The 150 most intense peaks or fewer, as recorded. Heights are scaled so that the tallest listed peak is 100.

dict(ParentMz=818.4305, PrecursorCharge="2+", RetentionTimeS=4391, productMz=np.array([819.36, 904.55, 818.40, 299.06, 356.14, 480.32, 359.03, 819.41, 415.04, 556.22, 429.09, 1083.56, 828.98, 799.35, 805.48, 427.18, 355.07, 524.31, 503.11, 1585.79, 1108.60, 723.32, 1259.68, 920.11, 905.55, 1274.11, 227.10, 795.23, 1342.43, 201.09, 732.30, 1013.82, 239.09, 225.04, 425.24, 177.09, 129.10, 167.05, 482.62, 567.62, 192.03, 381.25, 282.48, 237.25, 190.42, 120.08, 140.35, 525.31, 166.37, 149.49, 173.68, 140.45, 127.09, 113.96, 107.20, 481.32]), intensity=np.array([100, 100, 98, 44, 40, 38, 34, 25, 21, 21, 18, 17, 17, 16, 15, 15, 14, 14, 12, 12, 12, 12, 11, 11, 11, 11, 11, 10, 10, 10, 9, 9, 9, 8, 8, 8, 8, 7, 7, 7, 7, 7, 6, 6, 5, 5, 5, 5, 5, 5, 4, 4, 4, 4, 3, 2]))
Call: VPALVPVEVPEEAEAS (good, 90%)
Mods: none
Chemical formula: C73H118N16O26
Calculated mass: 1634.8403 Da
Intensity explained: 30%
Bond coverage: 6 of 15
Protein's organism: Bos taurus
Order taken from the database: V1-L4, P6-E8, P10-E12, A13-E14, A15-S16
Fragment assignments: 177.09 -> y2 | 732.30 -> y7 | 381.25 -> b4 | 480.32 -> b5 | 805.48 -> b8 | 904.55 -> b9 | 1259.68 -> b12 | 356.14 -> int PEE | 425.24 -> int VPVE | 427.18 -> int PEEA | 556.22 -> int PEEAE | 481.32 -> b5 isotope | 905.55 -> b9 isotope

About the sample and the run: The sample originates from Bos taurus. Note that the peptides were measured with no protease digestion.